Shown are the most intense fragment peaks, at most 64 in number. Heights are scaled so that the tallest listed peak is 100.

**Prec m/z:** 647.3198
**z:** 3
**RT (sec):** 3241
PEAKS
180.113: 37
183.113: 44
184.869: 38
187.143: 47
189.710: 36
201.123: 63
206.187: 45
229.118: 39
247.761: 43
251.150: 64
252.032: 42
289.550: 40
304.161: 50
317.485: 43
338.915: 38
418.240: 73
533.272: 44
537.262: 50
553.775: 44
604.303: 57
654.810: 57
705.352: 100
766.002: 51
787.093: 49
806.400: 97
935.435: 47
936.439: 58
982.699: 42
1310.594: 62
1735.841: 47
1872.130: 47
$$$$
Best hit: FKLNEPFEETTADDRK (confidence 0.90)
Chemical formula: C85H130N22O30
Mass error: +2.7 ppm
Bond coverage: 7 of 15
Protein match: Cellular retinoic acid-binding protein 1 (A0A8C4HPY6)
Residues: 140-155
Observed mass: 1938.938 Da
Interpreted peaks:
418.240	y3
533.272	y4
604.303	y5
654.810	y11^2
705.352	y6
806.400	y7
935.435	y8

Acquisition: Sample source (organism): Dicentrarchus labrax. Recorded for this sample: material: liver; time: 85 days of feeding. Proteins were subjected to digestion with trypsin. Instrument for these spectra: Q Exactive.